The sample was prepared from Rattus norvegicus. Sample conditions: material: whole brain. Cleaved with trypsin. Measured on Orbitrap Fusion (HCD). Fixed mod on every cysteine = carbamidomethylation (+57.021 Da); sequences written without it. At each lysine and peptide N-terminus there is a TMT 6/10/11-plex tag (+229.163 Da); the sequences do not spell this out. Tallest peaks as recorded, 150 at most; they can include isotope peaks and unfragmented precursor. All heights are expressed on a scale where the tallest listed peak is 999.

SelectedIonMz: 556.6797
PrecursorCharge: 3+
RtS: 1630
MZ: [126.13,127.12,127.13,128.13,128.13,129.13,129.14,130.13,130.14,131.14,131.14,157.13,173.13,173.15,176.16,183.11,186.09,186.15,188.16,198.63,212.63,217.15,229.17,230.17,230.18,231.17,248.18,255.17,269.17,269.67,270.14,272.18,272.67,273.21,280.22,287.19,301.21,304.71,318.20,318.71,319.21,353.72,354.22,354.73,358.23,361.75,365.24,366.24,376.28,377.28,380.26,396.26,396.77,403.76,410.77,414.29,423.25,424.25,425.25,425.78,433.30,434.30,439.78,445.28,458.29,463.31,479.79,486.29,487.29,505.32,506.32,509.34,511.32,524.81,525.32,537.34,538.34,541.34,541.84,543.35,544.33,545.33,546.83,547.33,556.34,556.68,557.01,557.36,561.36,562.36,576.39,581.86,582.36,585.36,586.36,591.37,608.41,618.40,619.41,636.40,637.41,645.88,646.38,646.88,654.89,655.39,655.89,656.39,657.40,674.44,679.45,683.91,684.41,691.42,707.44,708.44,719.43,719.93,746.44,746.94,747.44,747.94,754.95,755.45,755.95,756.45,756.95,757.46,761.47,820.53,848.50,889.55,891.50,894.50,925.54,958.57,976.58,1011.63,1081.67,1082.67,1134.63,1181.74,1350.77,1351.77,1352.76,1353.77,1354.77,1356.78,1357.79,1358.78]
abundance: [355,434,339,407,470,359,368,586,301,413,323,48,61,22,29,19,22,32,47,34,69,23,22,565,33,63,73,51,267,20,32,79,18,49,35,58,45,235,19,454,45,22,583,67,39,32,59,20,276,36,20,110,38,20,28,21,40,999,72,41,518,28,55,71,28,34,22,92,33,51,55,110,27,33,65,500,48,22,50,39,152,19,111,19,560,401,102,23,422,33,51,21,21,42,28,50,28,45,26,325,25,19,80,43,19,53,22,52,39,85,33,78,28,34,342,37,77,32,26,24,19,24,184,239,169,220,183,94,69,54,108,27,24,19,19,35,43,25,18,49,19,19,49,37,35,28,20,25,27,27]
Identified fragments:
- 126.13: reporter
- 127.12: reporter
- 127.13: reporter
- 128.13: reporter
- 128.13: reporter
- 129.13: reporter
- 129.14: reporter
- 130.13: reporter
- 130.14: reporter
- 131.14: reporter
- 131.14: reporter
- 186.09: QG internal
- 212.63: b2^2
- 217.15: y2^2
- 230.17: intact tag
- 231.17: intact tag isotope
- 269.17: b3^2
- 269.67: b3^2 isotope
- 272.67: y3-NH3^2
- 287.19: b1
- 318.71: b4^2
- 319.21: b4^2 isotope
- 354.22: b5^2
- 354.73: b5^2 isotope
- 376.28: y1
- 377.28: y1 isotope
- 396.26: a2
- 410.77: b6^2
- 424.25: b2
- 425.25: b2 isotope
- 433.30: y2
- 434.30: y2 isotope
- 445.28: b7-H2O^2
- 509.34: a3
- 537.34: b3
- 538.34: b3 isotope
- 543.35: y3-H2O
- 544.33: y3-NH3
- 545.33: y3-NH3 isotope
- 556.68: precursor^3
- 557.01: precursor^3 isotope
- 561.36: y3
- 562.36: y3 isotope
- 608.41: a4
- 636.40: b4
- 637.41: b4 isotope
- 674.44: y4
- 679.45: a5
- 691.42: y11^2
- 707.44: b5
- 708.44: b5 isotope
- 761.47: y5
- 820.53: b6
- 848.50: y6
- 889.55: b7-H2O
- 976.58: b8-H2O
Candidates, best first: {"GHIVAISSIQGK": "near certain"}
PTMs: only the fixed ones; Intensity explained: 70%; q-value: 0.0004; From protein: Dehydrogenase/reductase SDR family member 7B (Dhrs7b, Q5RJY4); Location: 187-198; Order not fixed by the main ion series: none